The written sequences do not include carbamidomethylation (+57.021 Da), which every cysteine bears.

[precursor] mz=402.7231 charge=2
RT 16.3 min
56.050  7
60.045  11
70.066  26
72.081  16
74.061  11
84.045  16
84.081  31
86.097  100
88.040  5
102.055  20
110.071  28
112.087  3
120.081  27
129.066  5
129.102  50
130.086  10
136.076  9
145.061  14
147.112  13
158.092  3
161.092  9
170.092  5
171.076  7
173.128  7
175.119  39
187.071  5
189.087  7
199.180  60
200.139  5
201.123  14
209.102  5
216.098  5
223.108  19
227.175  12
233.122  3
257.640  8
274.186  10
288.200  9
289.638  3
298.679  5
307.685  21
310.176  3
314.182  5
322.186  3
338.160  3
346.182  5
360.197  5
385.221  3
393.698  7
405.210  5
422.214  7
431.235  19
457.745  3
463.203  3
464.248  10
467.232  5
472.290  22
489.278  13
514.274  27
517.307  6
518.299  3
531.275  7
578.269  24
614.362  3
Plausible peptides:
  LIM(ox)AANR	99%
PTMs: oxidation on M3
Molecular formula: C33H61N11O10S
Calculated monoisotopic mass: 803.4324 Da
Precursor mass error: -0.9 ppm
Intensity explained: 37%
Backbone bonds with an ion: 5 of 6
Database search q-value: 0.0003
Species: Nasonia vitripennis
Marked peaks: 175.119 y1; 360.197 y3; 431.235 y4; 578.269 y5; 289.638 y5 2+; 346.182 y6 2+; 227.175 b2; 158.092 y1-NH3; 514.274 y5-CH4SO; 257.640 y5-CH4SO 2+; 314.182 y6-CH4SO 2+; 199.180 a2; 86.097 immonium L/I; 112.087 immonium R-NH3

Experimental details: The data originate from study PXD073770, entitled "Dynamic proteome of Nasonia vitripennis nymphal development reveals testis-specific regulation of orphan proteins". Source species: Nasonia vitripennis. Protein cleavage by trypsin. Acquisition instrument: Q Exactive HF.